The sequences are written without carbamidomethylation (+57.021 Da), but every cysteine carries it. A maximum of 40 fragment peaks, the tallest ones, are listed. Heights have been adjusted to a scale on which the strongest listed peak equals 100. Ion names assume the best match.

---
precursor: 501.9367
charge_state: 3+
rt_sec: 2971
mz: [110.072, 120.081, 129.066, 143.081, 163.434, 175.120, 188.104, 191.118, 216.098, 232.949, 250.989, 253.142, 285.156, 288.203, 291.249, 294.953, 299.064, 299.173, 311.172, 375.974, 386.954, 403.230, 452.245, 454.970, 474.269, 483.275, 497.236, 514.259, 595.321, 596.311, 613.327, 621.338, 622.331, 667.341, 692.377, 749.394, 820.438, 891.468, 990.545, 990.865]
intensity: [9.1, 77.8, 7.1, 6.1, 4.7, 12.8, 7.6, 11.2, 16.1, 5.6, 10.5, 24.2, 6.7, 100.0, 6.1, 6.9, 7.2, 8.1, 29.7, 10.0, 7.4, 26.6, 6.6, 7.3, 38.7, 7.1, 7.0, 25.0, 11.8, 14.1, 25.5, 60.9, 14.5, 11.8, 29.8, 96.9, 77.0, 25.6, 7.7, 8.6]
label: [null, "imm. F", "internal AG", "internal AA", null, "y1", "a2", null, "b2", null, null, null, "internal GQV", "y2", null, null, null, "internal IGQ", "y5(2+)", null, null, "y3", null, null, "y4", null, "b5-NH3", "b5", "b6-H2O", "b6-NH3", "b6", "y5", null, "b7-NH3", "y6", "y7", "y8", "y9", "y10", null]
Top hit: NTIGQVAAGAFADLR
Confidence: 99%
Could also be: n/a
Mods: none | Calculated mass: 1502.7841 Da | Matched intensity: 83% | Source protein: Leucine-rich repeat and fibronectin type III domain-containing protein 1 (LRFN1, Q9P244) | Measured neutral mass: 1502.788 Da

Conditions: The sample comes from Homo sapiens. The protein sample was treated with trypsin for digestion. Fragmented using HCD.